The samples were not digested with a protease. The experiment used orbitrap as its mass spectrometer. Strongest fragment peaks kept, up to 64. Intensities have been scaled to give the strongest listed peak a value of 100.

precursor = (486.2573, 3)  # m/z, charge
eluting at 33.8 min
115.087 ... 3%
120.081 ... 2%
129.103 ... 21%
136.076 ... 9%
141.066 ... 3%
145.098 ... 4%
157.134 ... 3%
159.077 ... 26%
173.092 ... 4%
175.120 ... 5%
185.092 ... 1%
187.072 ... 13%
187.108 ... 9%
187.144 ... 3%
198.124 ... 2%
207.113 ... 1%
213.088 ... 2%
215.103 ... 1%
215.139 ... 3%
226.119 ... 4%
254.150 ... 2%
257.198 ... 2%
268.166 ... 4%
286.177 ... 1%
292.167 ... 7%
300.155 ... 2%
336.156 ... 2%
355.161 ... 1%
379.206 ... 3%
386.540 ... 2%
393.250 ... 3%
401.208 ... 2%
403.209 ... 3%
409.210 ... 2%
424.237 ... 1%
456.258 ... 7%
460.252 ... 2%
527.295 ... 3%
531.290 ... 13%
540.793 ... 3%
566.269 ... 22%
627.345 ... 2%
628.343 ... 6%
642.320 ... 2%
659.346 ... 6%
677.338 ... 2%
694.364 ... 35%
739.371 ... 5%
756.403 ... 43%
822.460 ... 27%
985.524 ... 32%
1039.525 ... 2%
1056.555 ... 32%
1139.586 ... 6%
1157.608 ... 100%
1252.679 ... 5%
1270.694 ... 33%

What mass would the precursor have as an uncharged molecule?
Evaluating 3 × (m/z − 1.00728) gives 1455.750 Da.

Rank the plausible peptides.
DAITAYKKYNNR (0.99)

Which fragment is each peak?
136.076,Imm-Y
145.098,int(TA-CO)
159.077,a2
173.092,int(TA)
175.120,y1
187.072,b2
187.144,int(IT-CO)
215.139,int(IT)
257.198,int(KK)
268.166,int(AIT-H2O)
286.177,int(AIT)
292.167,int(YK)
300.155,b3
336.156,int(TAY)
386.540,y9+++
401.208,b4
403.209,y3
424.237,y10+++
566.269,y4
677.338,y5-NH3
694.364,y5
822.460,y6
985.524,y7
1039.525,y8-NH3
1056.555,y8
1157.608,y9
1252.679,y10-H2O
1270.694,y10